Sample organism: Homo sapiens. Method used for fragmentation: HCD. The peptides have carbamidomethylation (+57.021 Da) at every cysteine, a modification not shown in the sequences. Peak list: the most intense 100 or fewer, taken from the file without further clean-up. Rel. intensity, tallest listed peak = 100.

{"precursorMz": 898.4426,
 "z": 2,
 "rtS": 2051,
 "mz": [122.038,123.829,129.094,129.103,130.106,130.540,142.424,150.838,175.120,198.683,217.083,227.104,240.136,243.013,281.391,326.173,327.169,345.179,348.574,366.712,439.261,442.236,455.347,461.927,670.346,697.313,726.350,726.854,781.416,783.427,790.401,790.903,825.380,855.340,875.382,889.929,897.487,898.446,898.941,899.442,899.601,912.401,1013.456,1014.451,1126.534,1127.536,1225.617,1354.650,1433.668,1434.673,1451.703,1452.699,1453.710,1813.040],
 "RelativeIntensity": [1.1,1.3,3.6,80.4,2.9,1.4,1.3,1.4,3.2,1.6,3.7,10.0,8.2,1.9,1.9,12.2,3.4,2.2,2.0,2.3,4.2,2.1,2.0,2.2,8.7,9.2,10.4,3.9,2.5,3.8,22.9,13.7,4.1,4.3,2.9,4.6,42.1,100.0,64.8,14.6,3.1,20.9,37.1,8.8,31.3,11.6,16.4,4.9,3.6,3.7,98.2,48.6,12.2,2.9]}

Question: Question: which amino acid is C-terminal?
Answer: R (arginine).

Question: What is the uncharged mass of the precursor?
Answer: Result 1794.871 Da; calc: (m/z − 1.00728) × 2.

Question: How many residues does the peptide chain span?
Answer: 15 amino acid residues.

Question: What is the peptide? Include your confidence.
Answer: SEKPEVITSQYNNMR (confidence 0.99)

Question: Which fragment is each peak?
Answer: 175.120: y1, 697.313: y5, 825.380: y6, 912.401: y7, 1013.456: y8, 1126.534: y9, 1225.617: y10, 1354.650: y11, 1451.703: y12, 726.350: y12^2, 790.401: y13^2, 217.083: b2, 345.179: b3, 442.236: b4, 670.346: b6, 783.427: b7, 1434.673: y12-NH3, 327.169: b3-H2O, 889.929: p-NH3^2, 898.446: p^2, 227.104: int(PE), 326.173: int(PEV), 439.261: int(PEVI), 726.854: y12^2 13C, 790.903: y13^2 13C, 898.941: p^2 13C, 899.442: p^2 13C2, 1014.451: y8 13C, 1127.536: y9 13C, 1452.699: y12 13C, 1453.710: y12 13C2

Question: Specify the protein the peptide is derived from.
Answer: Bone morphogenetic protein 1 (BMP1, P13497), residues 668 to 682.

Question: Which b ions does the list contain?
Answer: b2, b3, b4, b6 and b7.

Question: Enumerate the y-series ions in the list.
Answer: y1, y5, y6, y7, y8, y9, y10, y11, y12 and y13.